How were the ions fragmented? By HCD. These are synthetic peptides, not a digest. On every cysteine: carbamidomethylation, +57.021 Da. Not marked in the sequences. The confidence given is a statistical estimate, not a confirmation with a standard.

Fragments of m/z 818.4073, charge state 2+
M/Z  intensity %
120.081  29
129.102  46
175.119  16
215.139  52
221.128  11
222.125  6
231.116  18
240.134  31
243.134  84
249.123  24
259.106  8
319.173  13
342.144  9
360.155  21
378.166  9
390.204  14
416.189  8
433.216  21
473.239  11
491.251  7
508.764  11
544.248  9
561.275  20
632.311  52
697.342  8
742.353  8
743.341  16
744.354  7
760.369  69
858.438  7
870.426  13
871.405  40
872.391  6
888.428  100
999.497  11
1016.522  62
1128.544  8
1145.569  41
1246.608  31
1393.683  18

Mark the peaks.
120.08 = imm F, 175.12 = y1+, 215.14 = a2+, 221.13 = int FT-CO, 243.13 = b2+, 249.12 = int FT, 259.11 = int NGS, 319.17 = y3+, 360.16 = int EFT-H2O, 378.17 = int EFT, 390.20 = b3+, 416.19 = y4-NH3+, 433.22 = y4+, 473.24 = b4-H2O+, 491.25 = b4+, 508.76 = y9++, 544.25 = y5-NH3+, 561.28 = y5+, 632.31 = y6+, 697.34 = y12++, 742.35 = y7-H2O+, 743.34 = y7-NH3+, 760.37 = y7+, 858.44 = b7-H2O+, 870.43 = y8-H2O+, 871.41 = y8-NH3+, 888.43 = y8+, 999.50 = y9-NH3+, 1016.52 = y9+, 1128.54 = y10-NH3+, 1145.57 = y10+, 1246.61 = y11+, 1393.68 = y12+

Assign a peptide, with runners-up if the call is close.
LEFTEKQQAQNGSR (99%)

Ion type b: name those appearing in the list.
b2, b3 and b4.

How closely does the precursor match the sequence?
Theory gives m/z 818.4079; the error is then -0.7 ppm.

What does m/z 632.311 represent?
The peak at m/z 632.311 belongs to y6+, i.e. the last 6 residues (AQNGSR), charge 1+.